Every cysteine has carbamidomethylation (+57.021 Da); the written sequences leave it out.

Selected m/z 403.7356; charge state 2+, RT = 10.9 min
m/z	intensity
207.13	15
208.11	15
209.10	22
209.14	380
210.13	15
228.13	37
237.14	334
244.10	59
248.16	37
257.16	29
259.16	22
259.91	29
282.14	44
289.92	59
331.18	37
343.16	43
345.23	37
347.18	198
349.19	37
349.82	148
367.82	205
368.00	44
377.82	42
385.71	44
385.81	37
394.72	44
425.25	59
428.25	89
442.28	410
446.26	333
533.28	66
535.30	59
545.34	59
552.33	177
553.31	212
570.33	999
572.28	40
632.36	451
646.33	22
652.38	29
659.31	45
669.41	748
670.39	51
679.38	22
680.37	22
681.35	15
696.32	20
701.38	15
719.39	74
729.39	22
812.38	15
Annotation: {"a2": 209.14, "b2": 237.14, "y2-NH3": 257.16, "y3": 345.23, "b3-H2O": 347.18, "y4-NH3": 425.25, "y4": 442.28, "b5": 533.28, "y5-NH3": 553.31, "y5": 570.33, "b6": 632.36, "y6-NH3": 652.38, "y6": 669.41}
Possible peptides:
#1 HVQPAVR [very high]
PTMs: none
Calculated monoisotopic mass: 805.4559 Da
Explained intensity: 65%
Order not fixed by the main ion series: none

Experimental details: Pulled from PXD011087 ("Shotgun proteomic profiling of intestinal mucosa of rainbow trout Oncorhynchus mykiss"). The origin of the sample is Oncorhynchus mykiss. Sample conditions: material: posterior intestinal mucosa; treatment: Yersinia ruckeri biotype 1 (CSF007-82) bath exposure; time: 3 days post exposure; extract: FASP tryptic digest. Proteins were proteolysed with trypsin. Tandem mass spectra were obtained on TripleTOF 5600.